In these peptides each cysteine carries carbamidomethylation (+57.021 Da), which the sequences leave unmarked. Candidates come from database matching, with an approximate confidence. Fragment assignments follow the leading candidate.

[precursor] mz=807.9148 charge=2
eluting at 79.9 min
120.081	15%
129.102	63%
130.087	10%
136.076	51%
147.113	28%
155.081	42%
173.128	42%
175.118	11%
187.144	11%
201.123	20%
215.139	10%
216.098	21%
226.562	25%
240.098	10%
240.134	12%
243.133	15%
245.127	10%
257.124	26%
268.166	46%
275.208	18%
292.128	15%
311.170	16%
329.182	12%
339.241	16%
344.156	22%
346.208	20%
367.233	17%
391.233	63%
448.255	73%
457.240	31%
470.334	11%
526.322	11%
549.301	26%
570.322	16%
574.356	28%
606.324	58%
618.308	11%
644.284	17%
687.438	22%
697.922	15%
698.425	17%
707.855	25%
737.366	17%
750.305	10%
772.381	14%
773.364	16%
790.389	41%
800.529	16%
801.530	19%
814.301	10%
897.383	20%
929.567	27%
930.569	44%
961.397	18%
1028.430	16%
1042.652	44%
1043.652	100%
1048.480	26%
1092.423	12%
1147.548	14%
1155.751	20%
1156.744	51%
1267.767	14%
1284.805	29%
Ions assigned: 173.128 = a2 | 201.123 = b2 | 243.133 = y2-H2O | 618.308 = y5 | 707.855 = y13++ | 1048.480 = y9 | 1147.548 = y10
Candidates:
1. SIPGLVSDDLKNDEL (75%)
2. another sequence or form (25%)

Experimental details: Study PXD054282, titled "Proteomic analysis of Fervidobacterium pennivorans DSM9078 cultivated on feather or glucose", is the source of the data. The analysed material came from Fervidobacterium pennivorans DSM 9078. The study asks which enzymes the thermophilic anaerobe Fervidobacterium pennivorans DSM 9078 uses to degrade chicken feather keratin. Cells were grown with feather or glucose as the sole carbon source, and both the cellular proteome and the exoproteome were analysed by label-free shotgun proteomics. Experimental condition: strain: DSM 9078; genome: CP003260. Proteolysis: trypsin. The mass spectrometer used for acquisition was Orbitrap Exploris 480.